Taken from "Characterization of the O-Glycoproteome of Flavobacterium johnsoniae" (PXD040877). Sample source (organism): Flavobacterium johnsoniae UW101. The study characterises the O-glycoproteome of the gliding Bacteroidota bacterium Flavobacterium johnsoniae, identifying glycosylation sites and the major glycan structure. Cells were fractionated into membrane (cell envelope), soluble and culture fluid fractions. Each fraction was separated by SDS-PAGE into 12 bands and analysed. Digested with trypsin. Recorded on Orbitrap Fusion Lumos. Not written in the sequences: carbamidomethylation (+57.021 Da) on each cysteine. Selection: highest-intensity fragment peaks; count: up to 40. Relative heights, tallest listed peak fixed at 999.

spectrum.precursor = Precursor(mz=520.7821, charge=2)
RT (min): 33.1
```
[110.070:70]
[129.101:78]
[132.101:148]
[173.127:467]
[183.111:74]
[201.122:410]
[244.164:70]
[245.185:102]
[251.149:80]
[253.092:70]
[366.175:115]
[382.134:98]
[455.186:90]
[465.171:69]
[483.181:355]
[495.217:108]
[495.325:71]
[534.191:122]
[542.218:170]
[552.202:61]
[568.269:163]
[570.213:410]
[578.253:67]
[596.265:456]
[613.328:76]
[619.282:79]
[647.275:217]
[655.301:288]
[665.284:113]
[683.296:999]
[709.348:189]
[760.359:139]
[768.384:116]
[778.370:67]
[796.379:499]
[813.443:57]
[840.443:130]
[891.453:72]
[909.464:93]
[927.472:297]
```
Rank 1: ISTEDHIIL
Conf.: near certain, 99%
Calculated mass: 1039.5550 Da; Mass error: -5.1 ppm; Cleavages seen: 6 of 8; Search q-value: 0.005; Protein: DNA-directed RNA polymerase subunit beta' (rpoC, A5FIJ4); Position in protein: 539-547; Organism: Flavobacterium johnsoniae; Cleavage: one end was not made by the enzyme; Residues whose order the peaks leave open: T3-D5
Peaks accounted for:
b6: 683.296
b7: 796.379
a2: 173.127
b2: 201.122
internal TEDH: 483.181
y8: 927.472
a6: 655.301
y1: 132.101
y7: 840.443
a7: 768.384
internal DHI: 366.175
b6-H2O: 665.284
internal EDHI: 495.217
y2: 245.185
internal EDH: 382.134
b8: 909.464
internal HI: 251.149
b2-H2O: 183.111
b8-H2O: 891.453
y4: 495.325
internal DH: 253.092
imm(H): 110.070
b7-H2O: 778.370